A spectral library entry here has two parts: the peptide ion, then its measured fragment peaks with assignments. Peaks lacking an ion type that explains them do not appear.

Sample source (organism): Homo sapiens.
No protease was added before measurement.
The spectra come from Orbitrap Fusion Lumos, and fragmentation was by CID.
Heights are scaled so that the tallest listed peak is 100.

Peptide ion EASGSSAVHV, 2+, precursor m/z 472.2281
(512.28, 100) [y5]
(255.14, 74) [y2]
(354.21, 54) [y3]
(414.16, 53) [b5-H2O]
(671.30, 48) [b8-H2O]
(425.25, 41) [y4]
(372.19, 35) [y8 2+]
(201.09, 34) [b2]
(572.23, 31) [b7-H2O]
(743.37, 28) [y8]
(599.31, 27) [y6]
(173.09, 16) [a2]
(656.34, 14) [y7]
(327.13, 13) [b4-H2O]
Confidence: very strong, 99%

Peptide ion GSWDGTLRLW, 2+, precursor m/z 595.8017
(986.50, 100) [b9]
(873.42, 98) [b8]
(745.43, 47) [y6]
(318.18, 45) [y2]
(474.28, 41) [y3]
(523.77, 38) [y8 2+]
(860.46, 23) [y7]
(205.10, 20) [y1]
(699.31, 18) [b7-H2O]
(514.77, 15) [y8-H2O 2+]
(446.17, 14) [b4]
(842.45, 13) [y7-H2O]
(688.41, 12) [y5]
(493.76, 12) [b9 2+]
(313.13, 12) [b3-H2O]
(968.49, 6) [b9-H2O]
(484.75, 6) [b9-H2O 2+]
(717.32, 5) [b7]
(727.42, 5) [y6-H2O]
(428.15, 3) [b4-H2O]
Confidence: very strong, 99%